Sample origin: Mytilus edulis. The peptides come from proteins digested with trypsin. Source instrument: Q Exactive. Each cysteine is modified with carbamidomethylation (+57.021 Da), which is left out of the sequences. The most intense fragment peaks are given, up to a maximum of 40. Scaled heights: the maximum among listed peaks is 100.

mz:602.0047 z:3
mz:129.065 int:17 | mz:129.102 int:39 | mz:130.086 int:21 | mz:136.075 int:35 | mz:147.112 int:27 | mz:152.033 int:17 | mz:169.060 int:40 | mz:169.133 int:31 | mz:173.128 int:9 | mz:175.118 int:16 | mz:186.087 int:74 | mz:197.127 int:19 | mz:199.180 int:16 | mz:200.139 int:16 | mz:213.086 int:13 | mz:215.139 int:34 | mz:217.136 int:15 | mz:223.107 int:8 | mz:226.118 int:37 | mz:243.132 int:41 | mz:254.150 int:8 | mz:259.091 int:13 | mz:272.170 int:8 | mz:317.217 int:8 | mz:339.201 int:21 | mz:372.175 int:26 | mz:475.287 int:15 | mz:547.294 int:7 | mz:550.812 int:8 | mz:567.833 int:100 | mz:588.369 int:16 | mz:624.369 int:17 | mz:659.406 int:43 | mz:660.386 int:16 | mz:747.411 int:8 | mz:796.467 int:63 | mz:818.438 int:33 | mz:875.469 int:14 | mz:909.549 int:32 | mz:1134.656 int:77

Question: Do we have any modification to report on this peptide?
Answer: No modification to report.

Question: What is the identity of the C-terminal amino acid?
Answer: K, that is, lysine.

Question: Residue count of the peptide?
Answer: It has 17 residues.

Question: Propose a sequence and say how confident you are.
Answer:
- GQLEELPQLHALSAGLK (prob. 0.99)

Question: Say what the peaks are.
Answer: y11++ = 567.833, y11 = 1134.656, b2 = 186.087, y8 = 796.467, y7 = 659.406, internal LE = 243.132, b2-NH3 = 169.060, y1-H2O = 129.102, internal PQ = 226.118, internal LE-CO = 215.139, y9 = 909.549, y1 = 147.112, internal LEE = 372.175, internal LPQ = 339.201, y1-NH3 = 130.086, internal AG = 129.065, y12++ = 624.369, y6 = 588.369, y5 = 475.287, internal EE = 259.091, y3 = 317.217, internal PQLHA = 547.294

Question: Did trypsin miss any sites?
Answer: Missed cleavages: none.

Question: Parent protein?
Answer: Acyl-coenzyme A oxidase (MEDL_39219, A0A8S3T6C1), residues 379 to 395.

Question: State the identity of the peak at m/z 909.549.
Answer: For m/z 909.549, the assignment is y9: the last 9 residues (LHALSAGLK), charge 1+.